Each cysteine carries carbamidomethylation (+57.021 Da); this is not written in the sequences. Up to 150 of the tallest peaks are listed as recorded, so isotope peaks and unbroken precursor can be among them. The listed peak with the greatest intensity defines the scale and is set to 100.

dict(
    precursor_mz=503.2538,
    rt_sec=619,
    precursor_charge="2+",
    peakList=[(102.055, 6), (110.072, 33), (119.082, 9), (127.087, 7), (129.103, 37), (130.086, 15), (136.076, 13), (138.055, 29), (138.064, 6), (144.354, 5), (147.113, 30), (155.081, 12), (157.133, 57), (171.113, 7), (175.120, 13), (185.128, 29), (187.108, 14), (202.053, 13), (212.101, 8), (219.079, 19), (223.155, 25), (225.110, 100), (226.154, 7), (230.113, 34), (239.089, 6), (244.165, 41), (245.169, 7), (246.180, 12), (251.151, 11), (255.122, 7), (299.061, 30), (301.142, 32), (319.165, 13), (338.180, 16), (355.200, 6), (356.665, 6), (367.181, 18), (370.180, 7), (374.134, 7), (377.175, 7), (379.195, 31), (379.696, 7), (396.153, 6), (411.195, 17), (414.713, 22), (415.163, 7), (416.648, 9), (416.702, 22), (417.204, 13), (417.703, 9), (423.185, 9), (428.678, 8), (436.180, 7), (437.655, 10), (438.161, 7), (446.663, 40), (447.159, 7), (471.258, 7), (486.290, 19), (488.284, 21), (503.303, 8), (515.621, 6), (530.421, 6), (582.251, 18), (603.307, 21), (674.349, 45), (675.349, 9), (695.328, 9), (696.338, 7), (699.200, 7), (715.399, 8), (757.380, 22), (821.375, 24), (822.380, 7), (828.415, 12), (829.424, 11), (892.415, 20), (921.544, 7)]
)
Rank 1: IAM(+15.99)ADNQVK
ID confidence: almost certain, 99%
Modified residues: oxidation on M3
Formula: C41H72N12O15S
Monoisotopic mass: 1004.4961 Da
Precursor error: -3.0 ppm
Matched intensity: 34%
Taxon: Salmo salar
Residues the ladder does not order: N6-Q7
Peaks accounted for:
157.133 a2
674.349 y6
129.103 y1-18
379.195 y7-64(2+)
147.113 y1
185.128 b2
821.375 y7
757.380 y7-64
488.284 y4
603.307 y5
892.415 y8
411.195 y7(2+)
130.086 y1-17
828.415 y8-64
246.180 y2
829.424 y8-64+i
675.349 y6+i
379.696 y7-64(2+)+i
471.258 y4-17
822.380 y7+i

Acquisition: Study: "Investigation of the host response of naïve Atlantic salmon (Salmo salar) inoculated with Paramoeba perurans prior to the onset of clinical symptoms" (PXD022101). Organism: Salmo salar. Conditions of this sample: material: blood serum. The digestion used trypsin. Spectra were recorded on Q Exactive using HCD fragmentation.